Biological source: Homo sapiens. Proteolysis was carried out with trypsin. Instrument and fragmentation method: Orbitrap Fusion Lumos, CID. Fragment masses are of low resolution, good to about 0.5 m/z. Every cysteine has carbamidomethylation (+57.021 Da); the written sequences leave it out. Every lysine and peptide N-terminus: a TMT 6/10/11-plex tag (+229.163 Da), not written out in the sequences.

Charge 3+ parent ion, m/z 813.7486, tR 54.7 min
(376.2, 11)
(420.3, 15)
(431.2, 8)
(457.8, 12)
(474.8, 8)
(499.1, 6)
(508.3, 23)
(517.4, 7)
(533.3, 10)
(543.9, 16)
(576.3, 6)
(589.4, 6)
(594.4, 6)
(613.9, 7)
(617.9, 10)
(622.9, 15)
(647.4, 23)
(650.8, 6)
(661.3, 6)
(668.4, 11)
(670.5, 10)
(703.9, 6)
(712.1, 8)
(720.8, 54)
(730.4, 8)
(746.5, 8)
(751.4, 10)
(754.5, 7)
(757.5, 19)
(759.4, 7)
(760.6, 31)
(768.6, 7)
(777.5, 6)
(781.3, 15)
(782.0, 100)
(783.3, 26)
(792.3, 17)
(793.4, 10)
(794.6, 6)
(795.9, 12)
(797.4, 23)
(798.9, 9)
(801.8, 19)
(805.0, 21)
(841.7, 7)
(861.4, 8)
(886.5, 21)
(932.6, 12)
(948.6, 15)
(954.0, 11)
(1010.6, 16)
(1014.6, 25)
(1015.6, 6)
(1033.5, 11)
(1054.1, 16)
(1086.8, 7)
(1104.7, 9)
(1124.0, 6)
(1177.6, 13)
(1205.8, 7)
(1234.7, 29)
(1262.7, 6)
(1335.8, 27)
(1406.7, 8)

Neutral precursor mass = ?
It is 2438.224 Da, since (m/z − 1.00728) × 3 gives that value.

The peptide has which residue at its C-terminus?
Arginine (R).

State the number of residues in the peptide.
Peptide length = 22 residues.

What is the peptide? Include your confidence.
  SGTTAITATATGYQESHLSSAR (99%)

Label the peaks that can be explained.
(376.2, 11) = ?
(420.3, 15) = y4
(431.2, 8) = ?
(457.8, 12) = ?
(474.8, 8) = ?
(499.1, 6) = ?
(508.3, 23) = ?
(517.4, 7) = ?
(533.3, 10) = y5
(543.9, 16) = ?
(576.3, 6) = b4
(589.4, 6) = y10²⁺
(594.4, 6) = b11-H2O²⁺
(613.9, 7) = ?
(617.9, 10) = y11²⁺
(622.9, 15) = ?
(647.4, 23) = b5
(650.8, 6) = ?
(661.3, 6) = ?
(668.4, 11) = y12²⁺
(670.5, 10) = y6
(703.9, 6) = y13²⁺
(712.1, 8) = ?
(720.8, 54) = ?
(730.4, 8) = ?
(746.5, 8) = ?
(751.4, 10) = ?
(754.5, 7) = y14²⁺
(757.5, 19) = y7
(759.4, 7) = ?
(760.6, 31) = b6
(768.6, 7) = b14-H2O²⁺
(777.5, 6) = b14²⁺
(781.3, 15) = ?
(782.0, 100) = ?
(783.3, 26) = ?
(792.3, 17) = ?
(793.4, 10) = ?
(794.6, 6) = ?
(795.9, 12) = ?
(797.4, 23) = ?
(798.9, 9) = ?
(801.8, 19) = ?
(805.0, 21) = ?
(841.7, 7) = ?
(861.4, 8) = b7
(886.5, 21) = y8
(932.6, 12) = b8
(948.6, 15) = ?
(954.0, 11) = b17²⁺
(1010.6, 16) = b18²⁺
(1014.6, 25) = y9
(1015.6, 6) = ?
(1033.5, 11) = y20²⁺ or b9
(1054.1, 16) = b19²⁺
(1086.8, 7) = b10-H2O
(1104.7, 9) = b10
(1124.0, 6) = ?
(1177.6, 13) = y10
(1205.8, 7) = b11
(1234.7, 29) = y11
(1262.7, 6) = b12
(1335.8, 27) = y12
(1406.7, 8) = y13

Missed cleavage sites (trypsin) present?
No missed cleavages.